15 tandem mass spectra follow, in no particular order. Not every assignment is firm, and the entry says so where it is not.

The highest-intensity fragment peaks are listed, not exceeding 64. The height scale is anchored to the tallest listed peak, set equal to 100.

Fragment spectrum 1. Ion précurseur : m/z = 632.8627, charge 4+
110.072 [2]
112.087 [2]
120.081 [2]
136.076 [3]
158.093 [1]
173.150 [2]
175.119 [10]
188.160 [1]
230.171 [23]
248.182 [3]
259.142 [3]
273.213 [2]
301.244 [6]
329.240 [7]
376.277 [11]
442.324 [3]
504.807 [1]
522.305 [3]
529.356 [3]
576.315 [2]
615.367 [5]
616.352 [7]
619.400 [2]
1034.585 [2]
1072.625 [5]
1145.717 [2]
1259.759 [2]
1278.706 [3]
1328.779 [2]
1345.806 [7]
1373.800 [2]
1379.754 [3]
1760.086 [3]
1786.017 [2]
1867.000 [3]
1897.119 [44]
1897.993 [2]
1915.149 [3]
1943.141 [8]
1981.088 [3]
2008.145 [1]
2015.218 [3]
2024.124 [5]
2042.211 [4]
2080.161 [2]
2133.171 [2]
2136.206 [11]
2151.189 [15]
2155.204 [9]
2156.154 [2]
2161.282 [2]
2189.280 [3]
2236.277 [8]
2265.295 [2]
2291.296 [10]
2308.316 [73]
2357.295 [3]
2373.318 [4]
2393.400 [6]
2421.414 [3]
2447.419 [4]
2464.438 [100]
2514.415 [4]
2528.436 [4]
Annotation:
  175.12 y1 +R
  522.31 y4 +VFT
  504.81 y6++ +K[TMT6plex]E
  329.24 b1 +[TMT6plex]-V
  442.32 b2 +I
  529.36 b3 +S
  1145.72 b6 +MQK[TMT6plex]
  1259.76 b8 +GG
  1373.80 b9 +N
  158.09 y1-NH3
  259.14 y2-NH3
  2136.21 y15-CH4SO
  1943.14 b12-CH4SO
  2042.21 b13-CH4SO
  2189.28 b14-CH4SO
  301.24 a1
  1345.81 a9
  2528.44 parent
  112.09 Imm-R-NH3
  120.08 Imm-F
  230.17 whole tag
Candidate: [TMT6plex]-VISMQK[TMT6plex]GGNM[Oxidation]K[TMT6plex]EVFTR (very likely)
PTMs: a TMT 6/10/11-plex tag on the N-terminus, a TMT 6/10/11-plex tag on K6, oxidation on M10 and a TMT 6/10/11-plex tag on K11 | Chemical formula: C102[13C]12H193N26[15N]3O30S2 | Monoisotopic mass: 2527.4223 Da | Mass error: -0.2 ppm | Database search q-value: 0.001 | Protein's organism: Homo sapiens

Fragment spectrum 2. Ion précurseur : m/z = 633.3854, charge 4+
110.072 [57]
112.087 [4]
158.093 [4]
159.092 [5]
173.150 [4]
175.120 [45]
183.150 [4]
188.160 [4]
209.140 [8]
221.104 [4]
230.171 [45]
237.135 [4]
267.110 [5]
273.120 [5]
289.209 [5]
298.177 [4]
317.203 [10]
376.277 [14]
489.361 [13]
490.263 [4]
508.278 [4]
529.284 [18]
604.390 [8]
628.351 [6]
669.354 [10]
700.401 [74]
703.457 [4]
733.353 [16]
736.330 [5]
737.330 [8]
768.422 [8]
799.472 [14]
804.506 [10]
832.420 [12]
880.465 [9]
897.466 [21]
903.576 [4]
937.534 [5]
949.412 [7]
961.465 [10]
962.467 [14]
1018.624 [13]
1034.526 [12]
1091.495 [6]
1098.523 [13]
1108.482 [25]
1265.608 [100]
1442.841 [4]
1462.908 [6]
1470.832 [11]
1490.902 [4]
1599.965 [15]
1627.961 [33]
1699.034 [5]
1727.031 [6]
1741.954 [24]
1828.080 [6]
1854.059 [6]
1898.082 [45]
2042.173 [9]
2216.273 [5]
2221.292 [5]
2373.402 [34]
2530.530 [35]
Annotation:
  376.28 y1 +K[TMT6plex]
  489.36 y2 +L
  604.39 y3 +D
  703.46 y4 +V
  804.51 y5 +T
  903.58 y6 +V
  1490.90 b7
  1627.96 b8 +H
  1727.03 b9 +V
  1828.08 b10 +T
  2042.17 b12 +VD
  1462.91 a7
  1599.97 a8
  1699.03 a9
  2530.53 parent
  110.07 Imm-H
  230.17 whole tag
Candidate: [TMT6plex]-C[Carbamidomethyl]K[TMT6plex]ETGK[TMT6plex]VHVTVDLK[TMT6plex] (near certain)
PTMs: a TMT 6/10/11-plex tag on the N-terminus, carbamidomethylation on C1, a TMT 6/10/11-plex tag on K2, a TMT 6/10/11-plex tag on K6 and a TMT 6/10/11-plex tag on K14 | Chemical formula: C101[13C]16H200N24[15N]4O30S | Monoisotopic mass: 2529.5124 Da | Mass error: +0.0 ppm | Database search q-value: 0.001 | Protein's organism: Homo sapiens

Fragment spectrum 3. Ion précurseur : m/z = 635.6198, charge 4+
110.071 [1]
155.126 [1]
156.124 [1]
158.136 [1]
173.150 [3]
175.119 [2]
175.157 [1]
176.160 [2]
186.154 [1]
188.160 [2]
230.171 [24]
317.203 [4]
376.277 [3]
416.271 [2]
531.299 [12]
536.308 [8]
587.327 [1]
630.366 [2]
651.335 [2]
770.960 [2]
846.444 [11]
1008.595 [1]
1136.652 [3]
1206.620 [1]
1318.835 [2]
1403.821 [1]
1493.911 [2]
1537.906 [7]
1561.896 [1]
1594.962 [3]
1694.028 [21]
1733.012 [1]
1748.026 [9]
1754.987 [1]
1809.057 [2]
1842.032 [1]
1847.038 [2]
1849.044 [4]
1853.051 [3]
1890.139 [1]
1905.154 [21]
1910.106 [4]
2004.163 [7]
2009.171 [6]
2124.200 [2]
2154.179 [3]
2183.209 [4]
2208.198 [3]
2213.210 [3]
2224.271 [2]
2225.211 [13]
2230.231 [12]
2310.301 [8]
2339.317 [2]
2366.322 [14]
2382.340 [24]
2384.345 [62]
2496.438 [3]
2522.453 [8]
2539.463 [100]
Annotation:
  376.28 y1 +K[TMT6plex]
  536.31 y2 +C[Carbamidomethyl]
  651.34 y3 +D
  1008.60 y4 +K[TMT6plex]
  1136.65 y5 +Q
  1493.91 y6 +K[TMT6plex]
  1594.96 y7 +T
  1694.03 y8 +V
  1809.06 y9 +D
  1910.11 y10 +T
  2009.17 y11 +V
  2124.20 y12 +D
  317.20 b1 +[TMT6plex]-S
  416.27 b2 +V
  531.30 b3 +D
  630.37 b4 +V
  846.44 b6 +TD
  1403.82 b9 +VTK[TMT6plex]
  2004.16 b12 +QK[TMT6plex]D
  2539.46 parent
  230.17 whole tag
Candidate: [TMT6plex]-SVDVTDVTK[TMT6plex]QK[TMT6plex]DC[Carbamidomethyl]K[TMT6plex] (near certain)
PTMs: a TMT 6/10/11-plex tag on the N-terminus, a TMT 6/10/11-plex tag on K9, a TMT 6/10/11-plex tag on K11, carbamidomethylation on C13 and a TMT 6/10/11-plex tag on K14 | Chemical formula: C98[13C]16H195N23[15N]4O34S | Monoisotopic mass: 2538.4499 Da | Mass error: +0.1 ppm | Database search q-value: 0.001 | Protein's organism: Homo sapiens

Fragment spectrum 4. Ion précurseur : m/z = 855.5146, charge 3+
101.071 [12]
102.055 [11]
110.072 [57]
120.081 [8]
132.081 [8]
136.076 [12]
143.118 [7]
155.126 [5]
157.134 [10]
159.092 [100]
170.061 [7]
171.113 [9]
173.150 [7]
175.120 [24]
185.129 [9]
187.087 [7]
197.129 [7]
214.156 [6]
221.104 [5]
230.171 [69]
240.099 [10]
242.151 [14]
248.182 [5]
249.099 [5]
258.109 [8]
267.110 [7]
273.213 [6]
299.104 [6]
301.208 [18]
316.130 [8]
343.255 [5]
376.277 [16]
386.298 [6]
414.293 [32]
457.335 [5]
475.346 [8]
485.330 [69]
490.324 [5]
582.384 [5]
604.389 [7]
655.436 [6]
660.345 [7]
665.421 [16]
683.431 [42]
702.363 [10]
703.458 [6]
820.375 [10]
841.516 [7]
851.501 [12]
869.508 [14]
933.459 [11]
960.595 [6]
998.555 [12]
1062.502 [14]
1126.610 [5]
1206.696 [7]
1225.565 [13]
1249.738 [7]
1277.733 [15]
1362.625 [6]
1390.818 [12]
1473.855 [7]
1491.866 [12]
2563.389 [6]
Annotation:
  376.28 y1 +K[TMT6plex]
  475.35 y2 +V
  604.39 y3 +E
  703.46 y4 +V
  960.60 y7 +SGL
  1206.70 b7
  1277.73 b8 +A
  1390.82 b9 +L
  1491.87 b10 +T
  457.34 y2-H2O
  1473.86 b10-H2O
  1249.74 a8
  102.06 Imm-E
  230.17 whole tag
Candidate: [TMT6plex]-TASK[TMT6plex]LC[Carbamidomethyl]SALTLSGLVEVK[TMT6plex] (very likely)
PTMs: a TMT 6/10/11-plex tag on the N-terminus, a TMT 6/10/11-plex tag on K4, carbamidomethylation on C6 and a TMT 6/10/11-plex tag on K18 | Chemical formula: C105[13C]12H205N24[15N]3O33S | Monoisotopic mass: 2563.5227 Da | Mass error: -0.3 ppm | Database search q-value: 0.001 | Protein's organism: Homo sapiens

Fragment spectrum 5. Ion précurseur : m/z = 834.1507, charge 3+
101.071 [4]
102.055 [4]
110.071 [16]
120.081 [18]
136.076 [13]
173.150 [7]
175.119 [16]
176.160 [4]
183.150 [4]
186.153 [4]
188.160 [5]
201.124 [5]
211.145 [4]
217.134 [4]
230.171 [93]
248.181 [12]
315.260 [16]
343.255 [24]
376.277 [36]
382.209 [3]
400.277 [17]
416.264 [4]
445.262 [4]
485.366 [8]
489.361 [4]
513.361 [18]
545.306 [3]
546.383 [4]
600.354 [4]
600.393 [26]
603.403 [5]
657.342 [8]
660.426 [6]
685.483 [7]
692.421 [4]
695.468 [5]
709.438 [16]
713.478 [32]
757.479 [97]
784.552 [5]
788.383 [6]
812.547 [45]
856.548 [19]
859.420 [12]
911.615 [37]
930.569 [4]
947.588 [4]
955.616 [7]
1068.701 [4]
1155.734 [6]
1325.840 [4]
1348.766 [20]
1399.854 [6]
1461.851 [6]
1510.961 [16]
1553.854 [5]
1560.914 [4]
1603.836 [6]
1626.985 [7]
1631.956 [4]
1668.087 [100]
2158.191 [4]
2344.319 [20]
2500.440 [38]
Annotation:
  175.12 y1 +R
  416.26 y3 +QI
  545.31 y4 +E
  1553.85 y13
  2158.19 y18
  343.26 b1 +[TMT6plex]-L
  692.42 b4 +FTT
  947.59 b6 +VR
  1399.85 b10
  1626.99 b12 +VQ
  930.57 b6-NH3
  315.26 a1
  2500.44 parent
  101.07 Imm-Q
  102.06 Imm-E
  120.08 Imm-F
  230.17 whole tag
Candidate: [TMT6plex]-LFTTVRPLIEVQLSEEQIR (very likely)
PTMs: a TMT 6/10/11-plex tag on the N-terminus | Chemical formula: C110[13C]4H191N28[15N]O33 | Monoisotopic mass: 2499.4264 Da | Mass error: +1.6 ppm | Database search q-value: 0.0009 | Protein's organism: Homo sapiens

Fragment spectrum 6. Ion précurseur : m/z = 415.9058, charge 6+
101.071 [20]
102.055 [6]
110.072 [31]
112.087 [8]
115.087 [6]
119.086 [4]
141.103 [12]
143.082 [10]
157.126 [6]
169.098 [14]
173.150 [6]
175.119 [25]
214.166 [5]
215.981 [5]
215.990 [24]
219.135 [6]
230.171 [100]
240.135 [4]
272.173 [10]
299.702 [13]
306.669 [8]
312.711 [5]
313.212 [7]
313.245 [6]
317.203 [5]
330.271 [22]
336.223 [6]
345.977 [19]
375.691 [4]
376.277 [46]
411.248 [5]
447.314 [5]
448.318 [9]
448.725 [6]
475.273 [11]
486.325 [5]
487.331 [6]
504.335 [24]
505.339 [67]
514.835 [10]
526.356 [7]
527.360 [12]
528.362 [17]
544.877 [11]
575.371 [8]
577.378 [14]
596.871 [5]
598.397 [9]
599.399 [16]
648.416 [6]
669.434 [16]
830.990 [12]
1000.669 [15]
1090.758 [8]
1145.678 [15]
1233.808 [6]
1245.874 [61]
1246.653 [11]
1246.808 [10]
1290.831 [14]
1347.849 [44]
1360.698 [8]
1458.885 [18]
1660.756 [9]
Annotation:
  175.12 y1 +R
  1233.81 y7
  1290.83 y8 +G
  1347.85 y9 +G
  475.27 b3 +[TMT6plex]-ASS
  306.67 b4++ +H
  487.33 y4-NH3++
  1458.89 y10-NH3
  448.73 b7-H2O++
  101.07 Imm-Q
  110.07 Imm-H
  112.09 Imm-R-NH3
  230.17 whole tag
Candidate: [TMT6plex]-ASSHSSQTQGGGSVTK[TMT6plex]K[TMT6plex]R (very likely)
PTMs: a TMT 6/10/11-plex tag on the N-terminus, a TMT 6/10/11-plex tag on K16 and a TMT 6/10/11-plex tag on K17 | Chemical formula: C95[13C]12H183N30[15N]3O34 | Monoisotopic mass: 2489.3919 Da | Mass error: -0.3 ppm | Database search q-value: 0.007 | Protein's organism: Homo sapiens

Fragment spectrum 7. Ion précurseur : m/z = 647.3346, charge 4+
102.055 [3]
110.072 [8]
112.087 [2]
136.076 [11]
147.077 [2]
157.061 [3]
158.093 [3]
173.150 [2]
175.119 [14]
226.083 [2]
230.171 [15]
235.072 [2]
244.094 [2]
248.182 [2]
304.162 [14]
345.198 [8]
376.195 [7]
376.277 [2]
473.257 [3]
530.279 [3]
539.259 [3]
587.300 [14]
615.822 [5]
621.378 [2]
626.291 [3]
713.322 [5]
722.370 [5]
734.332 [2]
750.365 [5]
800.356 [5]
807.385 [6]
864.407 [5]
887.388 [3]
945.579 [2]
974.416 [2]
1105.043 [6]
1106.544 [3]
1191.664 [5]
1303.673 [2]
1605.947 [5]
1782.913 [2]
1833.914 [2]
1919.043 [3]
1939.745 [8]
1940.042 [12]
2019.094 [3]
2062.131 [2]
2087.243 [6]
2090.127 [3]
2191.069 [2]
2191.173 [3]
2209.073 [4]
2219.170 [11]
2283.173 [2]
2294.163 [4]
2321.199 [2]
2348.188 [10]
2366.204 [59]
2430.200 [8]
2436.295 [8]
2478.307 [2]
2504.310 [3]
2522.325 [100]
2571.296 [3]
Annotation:
  175.12 y1 +R
  304.16 y2 +E
  734.33 y6
  2283.17 b14
  158.09 y1-NH3
  1303.67 y9-CH4SO
  2019.09 b12-CH4SO
  2090.13 b13-CH4SO
  2219.17 b14-CH4SO
  102.06 Imm-E
  112.09 Imm-R-NH3
  230.17 whole tag
Candidate: [TMT6plex]-EGK[TMT6plex]ESTEM[Oxidation]K[TMT6plex]EETAEER (toss-up)

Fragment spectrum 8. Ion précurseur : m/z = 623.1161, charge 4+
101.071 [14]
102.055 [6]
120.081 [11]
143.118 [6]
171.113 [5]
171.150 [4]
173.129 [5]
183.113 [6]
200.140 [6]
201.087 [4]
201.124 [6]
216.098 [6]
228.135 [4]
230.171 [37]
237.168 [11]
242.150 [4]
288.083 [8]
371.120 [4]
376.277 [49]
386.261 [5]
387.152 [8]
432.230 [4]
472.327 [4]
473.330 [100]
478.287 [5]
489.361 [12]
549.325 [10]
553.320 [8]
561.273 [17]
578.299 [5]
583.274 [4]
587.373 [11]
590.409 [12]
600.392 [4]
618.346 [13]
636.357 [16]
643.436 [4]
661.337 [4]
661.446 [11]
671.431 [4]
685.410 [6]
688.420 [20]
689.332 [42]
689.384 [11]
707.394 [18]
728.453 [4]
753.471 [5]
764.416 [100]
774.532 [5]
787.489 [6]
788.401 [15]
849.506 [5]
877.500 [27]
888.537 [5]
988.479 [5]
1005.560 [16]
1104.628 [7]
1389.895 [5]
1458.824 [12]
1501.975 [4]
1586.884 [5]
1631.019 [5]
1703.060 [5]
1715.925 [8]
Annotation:
  376.28 y1 +K[TMT6plex]
  489.36 y2 +L
  590.41 y3 +T
  661.45 y4 +A
  774.53 y5 +L
  1501.98 y9
  1631.02 y10 +E
  432.23 b2 +[TMT6plex]-DS
  561.27 b3 +E
  689.33 b4 +Q
  788.40 b5 +V
  988.48 b7 +AE
  1458.82 b9 +LK[TMT6plex]
  1586.88 b10 +Q
  1715.93 b11 +E
  643.44 y4-H2O
  661.34 a4
  600.39 int. ELK[TMT6plex]
  671.43 int. AELK[TMT6plex]
  728.45 int. ELK[TMT6plex]Q
  101.07 Imm-Q
  102.06 Imm-E
  230.17 whole tag
Candidate: [TMT6plex]-DSEQVAELK[TMT6plex]QELATLK[TMT6plex] (near certain)
PTMs: a TMT 6/10/11-plex tag on the N-terminus, a TMT 6/10/11-plex tag on K9 and a TMT 6/10/11-plex tag on K16 | Chemical formula: C101[13C]12H192N23[15N]3O35 | Monoisotopic mass: 2488.4357 Da | Mass error: -0.2 ppm | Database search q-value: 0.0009 | Protein's organism: Homo sapiens

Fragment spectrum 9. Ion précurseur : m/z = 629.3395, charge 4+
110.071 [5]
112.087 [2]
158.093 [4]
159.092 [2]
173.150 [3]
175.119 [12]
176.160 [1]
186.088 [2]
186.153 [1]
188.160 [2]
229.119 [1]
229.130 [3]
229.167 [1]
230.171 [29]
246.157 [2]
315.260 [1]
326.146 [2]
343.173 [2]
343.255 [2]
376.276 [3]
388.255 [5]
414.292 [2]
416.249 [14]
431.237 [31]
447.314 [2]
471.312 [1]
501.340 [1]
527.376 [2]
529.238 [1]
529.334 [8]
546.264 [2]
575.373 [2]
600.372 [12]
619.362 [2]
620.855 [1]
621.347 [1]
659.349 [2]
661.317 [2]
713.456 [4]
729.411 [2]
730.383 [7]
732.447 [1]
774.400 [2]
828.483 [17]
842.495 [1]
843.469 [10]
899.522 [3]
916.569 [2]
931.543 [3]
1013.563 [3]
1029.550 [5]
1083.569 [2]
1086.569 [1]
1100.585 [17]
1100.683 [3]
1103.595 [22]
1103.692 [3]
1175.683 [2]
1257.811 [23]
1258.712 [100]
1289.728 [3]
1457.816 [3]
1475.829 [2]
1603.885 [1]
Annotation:
  175.12 y1 +R
  661.32 y5
  774.40 y6 +L
  1175.68 b6
  1289.73 b7 +N
  1475.83 b9 +VS
  1603.89 b10 +Q
  158.09 y1-NH3
  1457.82 b9-H2O
  729.41 b9-H2O++
  110.07 Imm-H
  112.09 Imm-R-NH3
  159.09 Imm-W
  230.17 whole tag
Candidate: [TMT6plex]-VSSEWK[TMT6plex]NVSQHLEDLER (very likely)
PTMs: a TMT 6/10/11-plex tag on the N-terminus and a TMT 6/10/11-plex tag on K6 | Chemical formula: C104[13C]8H178N28[15N]2O35 | Monoisotopic mass: 2513.3280 Da | Mass error: +0.4 ppm | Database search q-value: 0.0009 | Protein's organism: Homo sapiens

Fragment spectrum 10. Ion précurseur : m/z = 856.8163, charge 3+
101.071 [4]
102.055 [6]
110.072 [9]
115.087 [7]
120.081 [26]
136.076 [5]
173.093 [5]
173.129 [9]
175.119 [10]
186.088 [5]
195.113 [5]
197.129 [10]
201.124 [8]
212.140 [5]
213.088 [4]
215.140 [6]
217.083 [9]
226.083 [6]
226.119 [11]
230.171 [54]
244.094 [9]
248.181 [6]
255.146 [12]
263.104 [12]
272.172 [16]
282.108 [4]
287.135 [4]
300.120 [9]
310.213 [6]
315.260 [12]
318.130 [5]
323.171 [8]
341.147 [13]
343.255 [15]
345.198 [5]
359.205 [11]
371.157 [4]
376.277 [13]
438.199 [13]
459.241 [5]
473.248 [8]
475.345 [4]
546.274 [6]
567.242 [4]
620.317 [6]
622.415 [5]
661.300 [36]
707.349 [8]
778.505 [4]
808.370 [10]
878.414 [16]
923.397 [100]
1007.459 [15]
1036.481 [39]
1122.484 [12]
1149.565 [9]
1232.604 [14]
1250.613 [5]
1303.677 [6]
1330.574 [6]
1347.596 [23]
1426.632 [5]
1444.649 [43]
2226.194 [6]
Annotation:
  376.28 y1 +K[TMT6plex]
  475.35 y2 +V
  622.42 y3 +F
  778.51 y5 +GV
  2226.19 y16
  343.26 b1 +[TMT6plex]-L
  315.26 a1
  120.08 Imm-F
  230.17 whole tag
Candidate: [TMT6plex]-LPMC[Carbamidomethyl]DK[TMT6plex]C[Carbamidomethyl]GTGIVGVFVK[TMT6plex] (very likely)
PTMs: a TMT 6/10/11-plex tag on the N-terminus, carbamidomethylation on C4, a TMT 6/10/11-plex tag on K6, carbamidomethylation on C7 and a TMT 6/10/11-plex tag on K17 | Chemical formula: C106[13C]12H197N24[15N]3O29S3 | Monoisotopic mass: 2567.4246 Da | Mass error: +0.9 ppm | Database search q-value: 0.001 | Protein's organism: Homo sapiens

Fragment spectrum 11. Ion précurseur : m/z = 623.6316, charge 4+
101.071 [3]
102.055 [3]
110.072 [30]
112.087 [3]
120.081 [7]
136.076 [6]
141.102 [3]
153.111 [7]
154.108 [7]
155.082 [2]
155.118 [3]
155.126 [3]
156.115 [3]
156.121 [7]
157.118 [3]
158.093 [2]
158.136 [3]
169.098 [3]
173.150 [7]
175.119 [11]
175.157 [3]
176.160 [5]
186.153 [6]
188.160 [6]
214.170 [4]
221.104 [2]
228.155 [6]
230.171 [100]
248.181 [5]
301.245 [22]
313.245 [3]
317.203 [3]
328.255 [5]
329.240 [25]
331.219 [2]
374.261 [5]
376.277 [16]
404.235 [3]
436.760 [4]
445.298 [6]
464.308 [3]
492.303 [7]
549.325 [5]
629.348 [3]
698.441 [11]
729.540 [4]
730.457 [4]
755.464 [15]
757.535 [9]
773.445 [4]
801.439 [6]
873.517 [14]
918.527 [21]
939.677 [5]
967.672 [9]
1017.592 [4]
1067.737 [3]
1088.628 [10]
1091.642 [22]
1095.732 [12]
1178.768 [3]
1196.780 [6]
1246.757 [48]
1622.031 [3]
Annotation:
  376.28 y1 +K[TMT6plex]
  1622.03 y8
  317.20 b1 +[TMT6plex]-S
  404.24 b2 +S
  629.35 b4 +PQ
  101.07 Imm-Q
  136.08 Imm-Y
  230.17 whole tag
Candidate: [TMT6plex]-SSPQAAVPYK[TMT6plex]K[TMT6plex]DVGK[TMT6plex] (very likely)
PTMs: a TMT 6/10/11-plex tag on the N-terminus, a TMT 6/10/11-plex tag on K10, a TMT 6/10/11-plex tag on K11 and a TMT 6/10/11-plex tag on K15 | Chemical formula: C102[13C]16H195N23[15N]4O30 | Monoisotopic mass: 2490.4981 Da | Mass error: -0.3 ppm | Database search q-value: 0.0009 | Protein's organism: Homo sapiens

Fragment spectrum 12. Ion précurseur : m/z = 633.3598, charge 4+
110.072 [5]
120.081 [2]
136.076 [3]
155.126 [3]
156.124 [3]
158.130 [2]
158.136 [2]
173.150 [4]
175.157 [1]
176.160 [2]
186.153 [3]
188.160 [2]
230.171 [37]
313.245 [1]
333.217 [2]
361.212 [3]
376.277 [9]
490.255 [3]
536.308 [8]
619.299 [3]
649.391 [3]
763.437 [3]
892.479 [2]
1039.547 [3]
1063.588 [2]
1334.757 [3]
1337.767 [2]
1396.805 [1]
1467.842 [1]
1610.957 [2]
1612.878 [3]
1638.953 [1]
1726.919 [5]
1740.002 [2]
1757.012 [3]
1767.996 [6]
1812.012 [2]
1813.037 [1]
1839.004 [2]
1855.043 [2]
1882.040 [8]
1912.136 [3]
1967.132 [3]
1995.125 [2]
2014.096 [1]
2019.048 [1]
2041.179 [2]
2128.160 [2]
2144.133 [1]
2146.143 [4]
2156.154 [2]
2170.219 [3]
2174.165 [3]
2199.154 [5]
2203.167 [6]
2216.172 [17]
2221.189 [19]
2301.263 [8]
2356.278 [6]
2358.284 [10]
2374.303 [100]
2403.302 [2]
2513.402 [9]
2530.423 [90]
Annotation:
  376.28 y1 +K[TMT6plex]
  536.31 y2 +C[Carbamidomethyl]
  649.39 y3 +L
  763.44 y4 +N
  892.48 y5 +E
  1039.55 y6 +F
  1396.81 y7 +K[TMT6plex]
  1467.84 y8 +A
  1912.14 y10 +SK[TMT6plex]
  2041.18 y11 +E
  2170.22 y12 +E
  361.21 b1 +[TMT6plex]-M
  490.26 b2 +E
  619.30 b3 +E
  1063.59 b5 +SK[TMT6plex]
  1638.95 b8 +AK[TMT6plex]F
  1768.00 b9 +E
  1882.04 b10 +N
  1995.13 b11 +L
  333.22 a1
  1610.96 a8
  1740.00 a9
  1967.13 a11
  2530.42 parent
  120.08 Imm-F
  230.17 whole tag
Candidate: [TMT6plex]-MEESK[TMT6plex]AK[TMT6plex]FENLC[Carbamidomethyl]K[TMT6plex] (near certain)
PTMs: a TMT 6/10/11-plex tag on the N-terminus, a TMT 6/10/11-plex tag on K5, a TMT 6/10/11-plex tag on K7, carbamidomethylation on C12 and a TMT 6/10/11-plex tag on K13 | Chemical formula: C100[13C]16H192N22[15N]4O31S2 | Monoisotopic mass: 2529.4106 Da | Mass error: -0.2 ppm | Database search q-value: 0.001 | Protein's organism: Homo sapiens

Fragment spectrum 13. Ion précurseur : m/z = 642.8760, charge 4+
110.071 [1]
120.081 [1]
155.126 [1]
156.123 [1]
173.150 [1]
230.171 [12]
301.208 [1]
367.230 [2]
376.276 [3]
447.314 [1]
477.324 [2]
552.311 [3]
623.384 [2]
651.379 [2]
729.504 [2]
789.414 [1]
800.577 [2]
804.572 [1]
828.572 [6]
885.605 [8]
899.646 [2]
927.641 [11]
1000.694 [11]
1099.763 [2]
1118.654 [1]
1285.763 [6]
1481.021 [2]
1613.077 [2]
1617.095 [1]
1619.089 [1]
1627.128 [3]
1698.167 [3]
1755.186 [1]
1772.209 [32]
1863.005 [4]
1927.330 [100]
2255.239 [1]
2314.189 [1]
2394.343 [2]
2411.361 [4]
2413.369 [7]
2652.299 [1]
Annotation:
  376.28 y1 +K[TMT6plex]
  230.17 whole tag
Candidate: [TMT6plex]-NEAQEEIYK[TMT6plex]K[TMT6plex]GQSK[TMT6plex] (toss-up)

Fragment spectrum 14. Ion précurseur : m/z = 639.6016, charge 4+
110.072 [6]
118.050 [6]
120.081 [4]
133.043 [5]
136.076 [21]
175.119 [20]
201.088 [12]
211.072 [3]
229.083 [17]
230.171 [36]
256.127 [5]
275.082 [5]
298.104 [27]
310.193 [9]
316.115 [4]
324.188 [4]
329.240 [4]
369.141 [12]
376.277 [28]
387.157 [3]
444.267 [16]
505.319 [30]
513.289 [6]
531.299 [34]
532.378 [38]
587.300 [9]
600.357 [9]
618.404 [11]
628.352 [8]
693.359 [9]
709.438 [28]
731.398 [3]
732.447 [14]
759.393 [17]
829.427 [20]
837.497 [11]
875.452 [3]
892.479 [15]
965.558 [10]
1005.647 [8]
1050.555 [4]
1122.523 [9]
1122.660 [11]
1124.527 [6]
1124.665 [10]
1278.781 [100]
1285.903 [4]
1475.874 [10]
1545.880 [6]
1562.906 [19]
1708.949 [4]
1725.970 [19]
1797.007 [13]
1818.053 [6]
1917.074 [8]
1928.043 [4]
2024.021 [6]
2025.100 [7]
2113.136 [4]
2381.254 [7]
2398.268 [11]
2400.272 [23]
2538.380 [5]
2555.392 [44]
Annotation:
  175.12 y1 +R
  532.38 y2 +K[TMT6plex]
  1475.87 y9
  1562.91 y10 +S
  1725.97 y11 +Y
  1797.01 y12 +A
  1928.04 y13 +M
  2025.10 y14 +P
  329.24 b1 +[TMT6plex]-V
  444.27 b2 +D
  531.30 b3 +S
  628.35 b4 +P
  759.39 b5 +M
  2024.02 b15
  1545.88 y10-NH3
  1708.95 y11-NH3
  513.29 b3-H2O
  600.36 a4
  731.40 a5
  2555.39 parent
  136.08 Imm-Y
  230.17 whole tag
Candidate: [TMT6plex]-VDSPMAYSSNGK[TMT6plex]VNDK[TMT6plex]R (near certain)
PTMs: a TMT 6/10/11-plex tag on the N-terminus, a TMT 6/10/11-plex tag on K12 and a TMT 6/10/11-plex tag on K16 | Chemical formula: C101[13C]12H186N27[15N]3O34S | Monoisotopic mass: 2554.3782 Da | Mass error: -0.4 ppm | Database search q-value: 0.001 | Protein's organism: Homo sapiens

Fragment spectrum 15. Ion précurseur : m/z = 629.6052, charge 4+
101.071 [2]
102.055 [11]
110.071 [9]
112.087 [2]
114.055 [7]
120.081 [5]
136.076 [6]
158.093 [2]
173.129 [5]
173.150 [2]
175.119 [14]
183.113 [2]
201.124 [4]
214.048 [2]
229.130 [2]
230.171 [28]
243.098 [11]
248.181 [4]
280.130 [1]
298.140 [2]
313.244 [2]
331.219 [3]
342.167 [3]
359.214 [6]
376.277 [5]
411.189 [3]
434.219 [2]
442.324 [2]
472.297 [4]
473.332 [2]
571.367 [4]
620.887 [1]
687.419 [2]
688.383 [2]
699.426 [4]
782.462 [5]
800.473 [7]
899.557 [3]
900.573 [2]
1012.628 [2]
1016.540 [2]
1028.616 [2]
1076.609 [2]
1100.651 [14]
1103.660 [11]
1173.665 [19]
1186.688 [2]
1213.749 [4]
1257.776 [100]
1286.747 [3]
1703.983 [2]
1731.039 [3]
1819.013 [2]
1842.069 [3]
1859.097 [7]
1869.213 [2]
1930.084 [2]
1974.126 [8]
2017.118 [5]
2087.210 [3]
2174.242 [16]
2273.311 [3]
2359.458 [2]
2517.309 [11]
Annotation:
  175.12 y1 +R
  434.22 y3 +VC[Carbamidomethyl]
  1076.61 y7
  1173.67 y8 +P
  1286.75 y9 +L
  1731.04 y11 +SK[TMT6plex]
  1859.10 y12 +Q
  1974.13 y13 +D
  2087.21 y14 +I
  2174.24 y15 +S
  2273.31 y16 +V
  114.06 b1 +[Acetyl]-A
  243.10 b2 +E
  342.17 b3 +V
  158.09 y1-NH3
  1842.07 y12-NH3
  411.19 b4-H2O
  688.38 int. DQSK[TMT6plex]
  101.07 Imm-Q
  102.06 Imm-E
  112.09 Imm-R-NH3
  230.17 whole tag
Candidate: [Acetyl]-AEVSIDQSK[TMT6plex]LPGVK[TMT6plex]EVC[Carbamidomethyl]R (near certain)
PTMs: acetylation on the N-terminus, a TMT 6/10/11-plex tag on K9, a TMT 6/10/11-plex tag on K14 and carbamidomethylation on C17 | Chemical formula: C103[13C]8H189N27[15N]2O34S | Monoisotopic mass: 2514.3882 Da | Mass error: +1.4 ppm | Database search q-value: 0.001 | Protein's organism: Homo sapiens

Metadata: Sample origin: Homo sapiens. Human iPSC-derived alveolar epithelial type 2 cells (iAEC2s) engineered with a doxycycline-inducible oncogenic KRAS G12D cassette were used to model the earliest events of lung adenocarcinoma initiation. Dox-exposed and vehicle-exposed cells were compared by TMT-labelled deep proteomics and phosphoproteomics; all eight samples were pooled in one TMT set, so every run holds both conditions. The sample was digested using trypsin. Data were collected on Q Exactive HF-X. Note that fragments of known charge are reported as if singly charged.